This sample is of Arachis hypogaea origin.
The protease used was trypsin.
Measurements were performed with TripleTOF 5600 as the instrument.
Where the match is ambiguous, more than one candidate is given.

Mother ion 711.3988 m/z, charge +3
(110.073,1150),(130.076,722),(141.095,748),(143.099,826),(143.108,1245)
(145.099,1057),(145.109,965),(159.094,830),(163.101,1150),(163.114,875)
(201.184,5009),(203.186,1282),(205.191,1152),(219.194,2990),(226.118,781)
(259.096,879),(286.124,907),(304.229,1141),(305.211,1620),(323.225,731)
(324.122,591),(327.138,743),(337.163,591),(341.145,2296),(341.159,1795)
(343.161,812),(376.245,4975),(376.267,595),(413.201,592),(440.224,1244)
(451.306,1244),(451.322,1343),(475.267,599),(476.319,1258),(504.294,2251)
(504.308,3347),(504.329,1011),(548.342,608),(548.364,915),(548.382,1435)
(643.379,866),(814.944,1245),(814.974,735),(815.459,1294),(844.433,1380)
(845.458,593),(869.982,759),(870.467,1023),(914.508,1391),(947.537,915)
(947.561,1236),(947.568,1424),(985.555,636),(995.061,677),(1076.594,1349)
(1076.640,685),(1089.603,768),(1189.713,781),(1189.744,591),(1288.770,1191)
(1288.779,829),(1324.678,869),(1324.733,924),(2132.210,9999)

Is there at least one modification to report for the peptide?
Yep: an iTRAQ 8-plex tag on the N-terminus and an iTRAQ 8-plex tag on K13.

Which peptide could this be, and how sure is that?
#1 (itraq8)-AQPQDVIEGWRPK(itraq8), confident, 99%

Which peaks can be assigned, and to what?
159.094 imm W | 305.211 tag ion | 341.145 internal-PQD | 343.161 internal-QDV | 376.245 b_1 | 451.322 y_1 | 476.319 a_2 | 504.308 b_2 | 548.364 y_2 | 814.944 y_11++ | 844.433 b_5 | 869.982 y_12-H2O++ | 870.467 y_12-NH3++ | 947.568 y_5 | 1189.713 y_7 | 1288.770 y_8 | 2132.210 precursor

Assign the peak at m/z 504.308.
Peak at m/z 504.308, assigned b_2: the first 2 residues (AQ), charge 1+.

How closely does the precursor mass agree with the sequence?
We calculate m/z 711.4073, so the error is -11.9 ppm.